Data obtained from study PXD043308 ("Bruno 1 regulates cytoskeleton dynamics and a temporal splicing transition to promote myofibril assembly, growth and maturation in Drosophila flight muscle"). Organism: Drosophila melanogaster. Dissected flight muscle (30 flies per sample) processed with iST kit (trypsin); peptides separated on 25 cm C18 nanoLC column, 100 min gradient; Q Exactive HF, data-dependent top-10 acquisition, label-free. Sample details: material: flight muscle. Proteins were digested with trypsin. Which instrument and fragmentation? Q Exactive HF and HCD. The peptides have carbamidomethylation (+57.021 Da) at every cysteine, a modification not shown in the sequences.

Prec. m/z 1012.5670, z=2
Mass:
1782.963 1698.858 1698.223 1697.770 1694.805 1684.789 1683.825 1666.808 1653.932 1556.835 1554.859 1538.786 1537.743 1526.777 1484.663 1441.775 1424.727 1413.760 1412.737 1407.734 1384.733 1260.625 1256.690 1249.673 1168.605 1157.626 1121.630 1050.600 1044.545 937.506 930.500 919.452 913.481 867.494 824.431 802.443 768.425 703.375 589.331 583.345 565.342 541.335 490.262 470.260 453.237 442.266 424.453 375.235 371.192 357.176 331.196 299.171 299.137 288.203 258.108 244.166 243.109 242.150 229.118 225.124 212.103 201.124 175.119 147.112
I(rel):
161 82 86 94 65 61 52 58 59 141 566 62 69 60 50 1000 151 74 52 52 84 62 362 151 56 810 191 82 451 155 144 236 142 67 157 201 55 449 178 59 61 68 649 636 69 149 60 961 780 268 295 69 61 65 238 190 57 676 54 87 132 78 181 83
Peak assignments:
ion	m/z
y1 +R	175.119
y2 +L	288.203
y3 +S	375.235
y4 +N(deam)	490.262
y5 +V	589.331
y6 +N	703.375
y7 +V	802.443
y8 +Q	930.500
y9 +N	1044.545
y10 +L	1157.626
y11 +V	1256.690
y13 +GQ	1441.775
y14 +I	1554.859
y15 +V	1653.932
y16 +E	1782.963
b2 +IQ	242.150
b3 +E	371.192
b4 +V	470.260
b5 +I	583.345
b7 +GQ	768.425
b8 +V	867.494
y8-NH3	913.481
b2-NH3	225.124
b4-NH3	453.237
a4	442.266
int SL	201.124
int EV	229.118
int NQ	243.109
int QE	258.108
int IGQ	299.171
int QEV	357.176
Suggested sequence: IQEVIGQVLNQVNVN(deam)SLR (confidence 99%)
Molecular formula: C87H150N26O29
Mass error: +6.5 ppm
Matched intensity: 74%
Bonds covered: 15 of 17
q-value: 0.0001
Source protein: Fat-body protein 1 (Fbp1, Q04691)
Organism: Drosophila melanogaster
Observed mass: 2023.119 Da
Stretches of unproven order: I1-Q2, G6-Q7